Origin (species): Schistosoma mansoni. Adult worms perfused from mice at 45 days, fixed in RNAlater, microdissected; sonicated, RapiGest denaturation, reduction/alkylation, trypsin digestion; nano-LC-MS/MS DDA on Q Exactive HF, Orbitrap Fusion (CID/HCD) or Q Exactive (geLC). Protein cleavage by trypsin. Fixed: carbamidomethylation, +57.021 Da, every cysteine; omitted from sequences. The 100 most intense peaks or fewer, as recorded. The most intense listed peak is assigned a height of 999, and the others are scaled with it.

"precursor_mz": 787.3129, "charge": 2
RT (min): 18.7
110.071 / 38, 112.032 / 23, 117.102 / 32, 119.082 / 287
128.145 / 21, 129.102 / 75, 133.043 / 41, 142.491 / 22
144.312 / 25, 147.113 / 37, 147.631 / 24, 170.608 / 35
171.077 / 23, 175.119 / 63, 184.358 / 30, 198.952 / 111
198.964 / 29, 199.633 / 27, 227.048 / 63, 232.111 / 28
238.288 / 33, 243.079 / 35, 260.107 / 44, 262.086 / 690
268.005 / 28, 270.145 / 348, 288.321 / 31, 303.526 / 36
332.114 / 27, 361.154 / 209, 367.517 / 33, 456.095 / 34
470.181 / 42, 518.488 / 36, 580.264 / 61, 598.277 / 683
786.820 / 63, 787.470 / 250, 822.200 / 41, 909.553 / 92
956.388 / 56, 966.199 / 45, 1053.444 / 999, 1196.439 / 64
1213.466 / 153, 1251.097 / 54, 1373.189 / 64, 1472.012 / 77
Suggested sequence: TCVCPDNEPGCHK
Confidence in the match: 99%
Other contenders: nothing close
Mods: only the fixed ones
Chemical formula: C61H96N20O23S3
Calculated monoisotopic mass: 1572.6119 Da
Error: -0.4 ppm
Share of listed intensity explained: 59%
Bond coverage: 6 of 12
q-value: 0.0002
Residues the ladder does not order: T1-C2, D6-E8, P9-H12
Peak labels: 110.07 immonium H | 129.10 y1-H2O | 133.04 immonium C(cam) | 147.11 y1 | 232.11 internal CV-CO | 260.11 internal CV | 262.09 b2 | 361.15 b3 | 470.18 y8-NH3++ | 598.28 y5 | 956.39 y8 | 1053.44 y9 | 1196.44 y10-NH3 | 1213.47 y10